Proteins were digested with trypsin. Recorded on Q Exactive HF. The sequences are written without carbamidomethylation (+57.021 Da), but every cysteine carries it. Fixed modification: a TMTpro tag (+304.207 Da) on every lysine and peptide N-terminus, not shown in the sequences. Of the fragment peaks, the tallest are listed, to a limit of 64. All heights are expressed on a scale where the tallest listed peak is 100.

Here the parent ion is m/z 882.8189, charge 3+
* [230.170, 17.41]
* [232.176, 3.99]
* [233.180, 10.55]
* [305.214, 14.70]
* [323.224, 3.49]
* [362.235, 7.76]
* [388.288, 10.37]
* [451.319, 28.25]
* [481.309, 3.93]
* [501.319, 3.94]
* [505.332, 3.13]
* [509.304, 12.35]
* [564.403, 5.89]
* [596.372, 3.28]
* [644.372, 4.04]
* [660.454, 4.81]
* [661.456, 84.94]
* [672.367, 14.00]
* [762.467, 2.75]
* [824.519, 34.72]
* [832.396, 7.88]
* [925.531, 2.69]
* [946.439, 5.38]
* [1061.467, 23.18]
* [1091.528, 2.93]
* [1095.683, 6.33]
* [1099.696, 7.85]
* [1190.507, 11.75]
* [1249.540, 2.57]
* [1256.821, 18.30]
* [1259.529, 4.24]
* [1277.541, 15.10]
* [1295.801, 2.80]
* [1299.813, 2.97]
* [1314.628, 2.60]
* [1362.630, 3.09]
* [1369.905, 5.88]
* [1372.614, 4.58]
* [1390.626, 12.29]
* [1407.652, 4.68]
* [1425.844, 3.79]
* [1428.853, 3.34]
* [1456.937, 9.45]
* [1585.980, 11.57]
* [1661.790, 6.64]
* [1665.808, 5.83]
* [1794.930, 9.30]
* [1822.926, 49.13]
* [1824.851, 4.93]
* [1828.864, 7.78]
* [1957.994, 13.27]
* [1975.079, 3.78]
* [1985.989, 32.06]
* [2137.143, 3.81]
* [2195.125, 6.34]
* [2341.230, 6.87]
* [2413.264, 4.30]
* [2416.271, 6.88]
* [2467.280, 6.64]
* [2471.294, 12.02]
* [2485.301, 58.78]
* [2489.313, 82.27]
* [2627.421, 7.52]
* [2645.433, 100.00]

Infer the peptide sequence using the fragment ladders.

Precursor m/z 882.8189 at 3+ works out to 2645.435 Da neutral mass.

For the y series, read from the C-terminus and start from water plus a proton (19.018):
y1 451.319: +432.301 = K(+304.21)
y2 564.403: +113.084 = L/I
y3 661.456: +97.053 = P
y4 824.519: +163.063 = Y
y5 1256.821: +432.302 = K(+304.21)
y6 1369.905: +113.084 = L/I
y7 1456.937: +87.032 = S
y8 1585.980: +129.043 = E
y ion 1975.079: +389.099 = an unread stretch
From the final y ion to the whole peptide (MH+): 671.36 = an unread stretch

Reading from the N-terminal end, the b series starts at a proton (1.007):
b1 362.235: +361.228 = G with the terminal +304.21
b2 509.304: +147.069 = F
b3 672.367: +163.063 = Y
b4 832.396: +160.029 = C(+57.02)
b5 946.439: +114.043 = N
b6 1061.467: +115.028 = D
b7 1190.507: +129.040 = E
b8 1277.541: +87.034 = S
b9 1390.626: +113.085 = L/I
b10 1822.926: +432.300 = K(+304.21)
b11 1985.989: +163.063 = Y
From the last b ion to the whole peptide (MH+ - H2O): 642.44 = an unread stretch

Result: GFYCNDESIKYPLK, 2645.434 Da (calculated). The steps do not tell L from I, so the letters chosen there are not shown by the ladders.

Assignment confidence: 0.99
Labelled peaks:
- 305.214: whole tag
- 362.235: b1
- 451.319: y1
- 481.309: a2
- 509.304: b2
- 564.403: y2
- 596.372: int KY
- 644.372: a3
- 661.456: y3
- 672.367: b3
- 762.467: int ESIK
- 824.519: y4
- 832.396: b4
- 946.439: b5
- 1061.467: b6
- 1190.507: b7
- 1249.540: a8
- 1256.821: y5
- 1259.529: b8-18
- 1277.541: b8
- 1362.630: a9
- 1369.905: y6
- 1372.614: b9-18
- 1390.626: b9
- 1456.937: y7
- 1585.980: y8
- 1794.930: a10
- 1822.926: b10
- 1957.994: a11
- 1975.079: y11
- 1985.989: b11